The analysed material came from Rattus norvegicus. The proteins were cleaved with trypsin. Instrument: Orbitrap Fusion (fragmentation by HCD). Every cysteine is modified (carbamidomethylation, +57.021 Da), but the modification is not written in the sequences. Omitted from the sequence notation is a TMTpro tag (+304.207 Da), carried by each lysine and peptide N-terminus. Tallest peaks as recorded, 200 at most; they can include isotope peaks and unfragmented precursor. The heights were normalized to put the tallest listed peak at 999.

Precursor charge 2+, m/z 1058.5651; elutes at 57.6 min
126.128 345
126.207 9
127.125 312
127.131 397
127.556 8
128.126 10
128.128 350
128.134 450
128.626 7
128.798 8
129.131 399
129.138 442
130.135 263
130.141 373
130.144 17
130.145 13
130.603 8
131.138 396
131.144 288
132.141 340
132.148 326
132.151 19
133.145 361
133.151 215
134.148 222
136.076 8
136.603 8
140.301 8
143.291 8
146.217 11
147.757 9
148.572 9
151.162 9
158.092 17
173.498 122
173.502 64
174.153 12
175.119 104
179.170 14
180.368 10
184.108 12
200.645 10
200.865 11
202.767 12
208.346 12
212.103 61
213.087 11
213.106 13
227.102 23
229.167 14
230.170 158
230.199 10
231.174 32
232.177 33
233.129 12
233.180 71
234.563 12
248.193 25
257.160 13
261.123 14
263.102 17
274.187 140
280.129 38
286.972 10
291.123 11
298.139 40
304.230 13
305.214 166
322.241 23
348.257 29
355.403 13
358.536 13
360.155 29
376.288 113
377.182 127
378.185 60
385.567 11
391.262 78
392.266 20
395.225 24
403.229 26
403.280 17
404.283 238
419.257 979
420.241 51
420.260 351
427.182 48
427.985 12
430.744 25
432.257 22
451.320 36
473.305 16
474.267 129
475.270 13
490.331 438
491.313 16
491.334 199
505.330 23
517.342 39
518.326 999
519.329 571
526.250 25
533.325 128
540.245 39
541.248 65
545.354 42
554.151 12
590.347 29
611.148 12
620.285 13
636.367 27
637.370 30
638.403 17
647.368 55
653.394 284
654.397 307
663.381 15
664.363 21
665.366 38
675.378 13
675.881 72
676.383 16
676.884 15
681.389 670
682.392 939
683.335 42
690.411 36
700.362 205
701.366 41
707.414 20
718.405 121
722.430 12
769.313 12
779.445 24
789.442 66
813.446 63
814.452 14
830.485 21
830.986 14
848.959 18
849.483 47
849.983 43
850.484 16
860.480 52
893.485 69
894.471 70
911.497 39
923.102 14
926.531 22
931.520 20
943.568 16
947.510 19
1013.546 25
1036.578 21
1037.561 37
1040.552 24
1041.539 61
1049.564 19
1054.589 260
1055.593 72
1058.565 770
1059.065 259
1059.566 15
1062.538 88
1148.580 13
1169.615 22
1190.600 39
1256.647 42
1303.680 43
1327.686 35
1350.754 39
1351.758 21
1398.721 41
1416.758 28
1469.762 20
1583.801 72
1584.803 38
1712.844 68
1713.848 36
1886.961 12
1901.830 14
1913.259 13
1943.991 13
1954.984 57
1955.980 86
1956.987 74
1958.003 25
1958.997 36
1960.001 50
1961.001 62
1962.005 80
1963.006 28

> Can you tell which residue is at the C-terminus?
That is arginine (R).

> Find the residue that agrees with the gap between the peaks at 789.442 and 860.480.
Gap 71.038: alanine (A), residue mass 71.037.

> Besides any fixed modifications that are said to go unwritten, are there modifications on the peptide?
No reportable modification.

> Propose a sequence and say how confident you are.
VEGGAAASDQILPEAEVR
Est. probability: 99%

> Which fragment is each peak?
1058.565 = precursor++, 128.134 = reporter ion, 129.138 = reporter ion, 129.131 = reporter ion, 127.131 = reporter ion, 131.138 = reporter ion, 130.141 = reporter ion, 133.145 = reporter ion, 128.128 = reporter ion, 126.128 = reporter ion, 132.141 = reporter ion, 132.148 = reporter ion, 127.125 = reporter ion, 131.144 = reporter ion, 130.135 = reporter ion, 1054.589 = y9, 1059.065 = precursor++ isotope, 404.283 = b1, 134.148 = reporter ion, 133.151 = reporter ion, 700.362 = y6, 305.214 = cleaved tag, 274.187 = y2, 474.267 = y4, 533.325 = b2, 718.405 = b5, 376.288 = a1, 175.119 = y1, 1062.538 = b9, 1583.801 = y16, 1055.593 = y9 isotope, 1712.844 = y17, 789.442 = b6, 813.446 = y7, 647.368 = b4, 860.480 = b7, 427.182 = internal-PEAE, 1303.680 = b11, 683.335 = y6-NH3, 1256.647 = y11, 1398.721 = y13, 701.366 = y6 isotope, 298.139 = internal-PEA, 1190.600 = b10, 280.129 = internal-PEA-H2O, 1584.803 = y16 isotope, 1037.561 = y9-NH3, 1713.848 = y17 isotope, 690.411 = a5, 1327.686 = y12, 590.347 = b3, 1416.758 = b12, 403.229 = y3, 526.250 = internal-PEAEV, 505.330 = a2, 926.531 = y8, 1169.615 = y10, 1036.578 = y9-H2O, 1469.762 = y14, 947.510 = b8, 1049.564 = precursor-H2O++, 132.151 = reporter ion, 130.144 = reporter ion, 158.092 = y1-NH3, 1059.566 = precursor++ 2nd isotope, 814.452 = y7 isotope, 475.270 = y4 isotope, 130.145 = reporter ion, 257.160 = y2-NH3, 128.126 = reporter ion